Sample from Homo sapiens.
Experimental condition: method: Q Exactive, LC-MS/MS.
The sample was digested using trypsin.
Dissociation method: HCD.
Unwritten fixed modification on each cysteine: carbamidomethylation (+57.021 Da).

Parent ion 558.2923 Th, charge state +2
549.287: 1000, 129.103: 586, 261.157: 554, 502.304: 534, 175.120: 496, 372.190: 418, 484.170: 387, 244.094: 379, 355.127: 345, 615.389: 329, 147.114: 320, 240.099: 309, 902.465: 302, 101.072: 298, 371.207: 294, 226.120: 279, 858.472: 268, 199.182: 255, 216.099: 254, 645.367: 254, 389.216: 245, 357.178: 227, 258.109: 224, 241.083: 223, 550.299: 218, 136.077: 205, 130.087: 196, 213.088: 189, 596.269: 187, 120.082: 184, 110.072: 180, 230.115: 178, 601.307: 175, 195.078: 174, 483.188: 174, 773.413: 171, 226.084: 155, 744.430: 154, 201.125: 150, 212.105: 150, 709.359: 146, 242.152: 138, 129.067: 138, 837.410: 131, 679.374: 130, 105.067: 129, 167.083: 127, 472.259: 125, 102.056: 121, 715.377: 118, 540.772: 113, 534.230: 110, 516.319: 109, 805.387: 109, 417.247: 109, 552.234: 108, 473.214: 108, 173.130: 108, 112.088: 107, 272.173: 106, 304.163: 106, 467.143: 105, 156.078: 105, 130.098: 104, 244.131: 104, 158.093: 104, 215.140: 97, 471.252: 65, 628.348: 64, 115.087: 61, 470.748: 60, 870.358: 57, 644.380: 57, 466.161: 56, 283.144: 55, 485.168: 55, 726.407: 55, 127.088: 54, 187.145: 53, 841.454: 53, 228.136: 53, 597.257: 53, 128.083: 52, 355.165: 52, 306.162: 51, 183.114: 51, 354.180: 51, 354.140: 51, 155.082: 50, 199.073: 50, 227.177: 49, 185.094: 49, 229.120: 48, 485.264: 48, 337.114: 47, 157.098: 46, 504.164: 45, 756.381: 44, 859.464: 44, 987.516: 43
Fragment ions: 147.114 y1 +K | 261.157 y2 +N | 389.216 y3 +Q | 502.304 y4 +L | 615.389 y5 +L | 744.430 y6 +E | 858.472 y7 +N | 987.516 y8 +E | 258.109 b2 +QE | 129.103 y1-H2O | 130.087 y1-NH3 | 244.131 y2-NH3 | 371.207 y3-H2O | 372.190 y3-NH3 | 240.099 b2-H2O | 241.083 b2-NH3 | 354.140 b3-H2O | 355.127 b3-NH3 | 483.188 b4-H2O | 484.170 b4-NH3 | 596.269 b5-H2O | 597.257 b5-NH3 | 709.359 b6-H2O | 837.410 b7-H2O | 101.072 a1 | 230.115 a2 | 549.287 parent-H2O^2 | 199.182 internal LL-CO | 216.099 internal EN-CO | 226.084 internal EN-H2O | 227.177 internal LL | 242.152 internal LQ | 244.094 internal EN | 357.178 internal NEL | 102.056 immonium E
Leading candidate: QENELLQNK
Reliability: 0.99
Close rivals: none found
Modifications: none; Mass error: +7.3 ppm; Bonds covered: 8 of 8; Protein match: Macoilin (MACO1, Q8N5G2); Protein positions: 430-438; Observed mass: 1114.570 Da